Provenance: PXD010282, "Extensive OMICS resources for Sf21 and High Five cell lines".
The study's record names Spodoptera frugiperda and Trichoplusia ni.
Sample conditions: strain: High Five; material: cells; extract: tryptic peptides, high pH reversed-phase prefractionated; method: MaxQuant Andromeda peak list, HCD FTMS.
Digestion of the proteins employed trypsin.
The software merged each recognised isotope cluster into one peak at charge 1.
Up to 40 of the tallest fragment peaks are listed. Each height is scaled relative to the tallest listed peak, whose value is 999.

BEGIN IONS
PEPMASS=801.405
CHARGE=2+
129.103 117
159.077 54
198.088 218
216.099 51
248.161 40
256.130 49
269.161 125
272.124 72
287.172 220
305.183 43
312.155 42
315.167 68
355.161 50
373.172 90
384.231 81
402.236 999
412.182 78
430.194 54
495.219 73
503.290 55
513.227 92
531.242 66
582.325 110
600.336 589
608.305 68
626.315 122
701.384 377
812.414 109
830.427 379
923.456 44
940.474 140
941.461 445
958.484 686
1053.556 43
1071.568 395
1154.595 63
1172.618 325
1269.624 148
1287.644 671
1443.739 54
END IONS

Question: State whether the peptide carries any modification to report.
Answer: No reportable modification.

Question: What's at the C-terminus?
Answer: Residue: lysine (K).

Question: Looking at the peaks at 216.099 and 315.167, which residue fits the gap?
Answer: Observed 99.068, residue mass 99.068, matched to valine (V).

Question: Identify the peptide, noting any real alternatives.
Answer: GTGVDTIQETPTPGTK (almost certain, 99%)

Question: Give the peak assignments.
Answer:
129.103  y1-H2O
159.077  b2
198.088  b3-H2O
216.099  b3
248.161  y2
256.130  int. TPG
272.124  int. GVD
287.172  y3-H2O
305.183  y3
315.167  b4
373.172  int. TGVD
402.236  y4
412.182  b5-H2O
430.194  b5
513.227  b6-H2O
531.242  b6
582.325  y6-H2O
600.336  y6
626.315  b7-H2O
701.384  y7
812.414  y8-H2O
830.427  y8
940.474  y9-H2O
941.461  y9-NH3
958.484  y9
1053.556  y10-H2O
1071.568  y10
1172.618  y11
1269.624  y12-H2O
1287.644  y12
1443.739  y14